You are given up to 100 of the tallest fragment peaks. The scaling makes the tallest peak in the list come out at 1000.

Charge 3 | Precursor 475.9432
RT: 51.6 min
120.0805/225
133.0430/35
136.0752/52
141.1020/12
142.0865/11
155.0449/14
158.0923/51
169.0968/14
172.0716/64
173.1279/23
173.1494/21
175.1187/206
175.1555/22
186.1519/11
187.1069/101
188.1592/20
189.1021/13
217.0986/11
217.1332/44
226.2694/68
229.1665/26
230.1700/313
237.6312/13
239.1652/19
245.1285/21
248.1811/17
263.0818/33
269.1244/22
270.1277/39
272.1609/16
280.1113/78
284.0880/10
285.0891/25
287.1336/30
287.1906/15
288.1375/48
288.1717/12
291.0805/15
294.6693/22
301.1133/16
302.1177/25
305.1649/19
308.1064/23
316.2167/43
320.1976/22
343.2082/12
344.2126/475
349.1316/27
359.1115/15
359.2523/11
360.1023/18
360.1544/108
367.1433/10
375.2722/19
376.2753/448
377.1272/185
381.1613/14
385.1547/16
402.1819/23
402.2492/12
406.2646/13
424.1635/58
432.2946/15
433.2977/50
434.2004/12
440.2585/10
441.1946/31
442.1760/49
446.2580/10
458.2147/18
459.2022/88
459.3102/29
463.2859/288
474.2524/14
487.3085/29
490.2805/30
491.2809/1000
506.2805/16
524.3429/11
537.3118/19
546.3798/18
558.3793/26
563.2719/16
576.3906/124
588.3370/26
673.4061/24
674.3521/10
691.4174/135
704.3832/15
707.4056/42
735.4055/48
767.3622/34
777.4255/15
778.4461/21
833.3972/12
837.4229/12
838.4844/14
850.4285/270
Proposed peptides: {"(+229.16)-NFPFDVTK(+229.16)": "99%"}
PTMs: a TMT 6/10/11-plex tag on the N-terminus and a TMT 6/10/11-plex tag on K8
Formula: C62[13C]8H106N12[15N]2O17
Theoretical neutral mass: 1424.8069 Da
Precursor error: +0.6 ppm
Backbone bonds with an ion: 7 of 7
Organism: Homo sapiens
Residues whose order the peaks leave open: none
Peak identities: {"491.2809": "b2", "344.2126": "b1", "376.2753": "y1", "230.1700": "tag ion", "463.2859": "a2", "850.4285": "b5", "120.0805": "imm F", "691.4174": "y4", "576.3906": "y3", "360.1544": "internal PFD", "735.4055": "b4", "217.1332": "internal FP-CO", "316.2167": "a1", "707.4056": "a4", "459.3102": "y2-H2O", "558.3793": "y3-H2O", "588.3370": "b3", "673.4061": "y4-H2O", "245.1285": "internal FP", "239.1652": "y2²⁺", "838.4844": "y5", "474.2524": "b2-NH3", "833.3972": "b5-NH3", "359.2523": "y1-NH3"}

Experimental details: The sample was taken from Homo sapiens. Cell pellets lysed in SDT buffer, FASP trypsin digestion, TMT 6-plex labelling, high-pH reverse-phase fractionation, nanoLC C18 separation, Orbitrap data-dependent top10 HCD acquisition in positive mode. Experimental condition: strain: SaOS-2; material: osteosarcoma cells; tmt mix: MST4 overexpression and empty vector control, three replicates each. enzyme=trypsin. The instrument in this experiment was Orbitrap Fusion; ions were fragmented by HCD.